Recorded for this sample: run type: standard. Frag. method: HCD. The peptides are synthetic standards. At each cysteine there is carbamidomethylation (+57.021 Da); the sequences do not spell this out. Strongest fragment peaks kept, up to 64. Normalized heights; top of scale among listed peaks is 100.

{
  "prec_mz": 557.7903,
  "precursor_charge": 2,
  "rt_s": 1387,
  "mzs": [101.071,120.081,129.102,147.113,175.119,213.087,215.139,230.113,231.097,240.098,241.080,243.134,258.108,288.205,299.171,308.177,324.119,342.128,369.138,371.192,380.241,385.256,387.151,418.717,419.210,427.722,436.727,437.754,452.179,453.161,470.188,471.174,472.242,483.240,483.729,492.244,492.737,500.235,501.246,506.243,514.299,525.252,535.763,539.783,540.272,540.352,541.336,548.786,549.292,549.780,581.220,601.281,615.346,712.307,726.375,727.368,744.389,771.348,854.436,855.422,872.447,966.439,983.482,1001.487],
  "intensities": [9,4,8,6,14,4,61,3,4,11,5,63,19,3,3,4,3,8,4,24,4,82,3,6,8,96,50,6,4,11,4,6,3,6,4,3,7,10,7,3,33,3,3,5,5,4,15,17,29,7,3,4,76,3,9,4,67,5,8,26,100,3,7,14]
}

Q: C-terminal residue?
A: Arginine, written R.

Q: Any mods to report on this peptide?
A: None.

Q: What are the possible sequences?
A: LEQETEPLR
Probability: 99%
Other candidates: -

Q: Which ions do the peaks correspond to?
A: 101.071 (imm(Q)) | 175.119 (y1) | 213.087 (ET-H2O internal) | 215.139 (a2) | 230.113 (EQ-CO internal) | 231.097 (ET internal) | 240.098 (EQ-H2O internal) | 243.134 (b2) | 258.108 (EQ internal) | 288.205 (y2) | 299.171 (y5-H2O++) | 308.177 (y5++) | 369.138 (EQE-H2O internal) | 371.192 (b3) | 385.256 (y3) | 387.151 (EQE internal) | 427.722 (y7-H2O++) | 436.727 (y7++) | 472.242 (a4) | 492.244 (y8-H2O++) | 492.737 (y8-NH3++) | 500.235 (b4) | 501.246 (y8++) | 514.299 (y4) | 548.786 (precursor-H2O++) | 601.281 (b5) | 615.346 (y5) | 726.375 (y6-H2O) | 727.368 (y6-NH3) | 744.389 (y6) | 854.436 (y7-H2O) | 855.422 (y7-NH3) | 872.447 (y7) | 983.482 (y8-H2O) | 1001.487 (y8)

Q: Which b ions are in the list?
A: b2, b3, b4 and b5.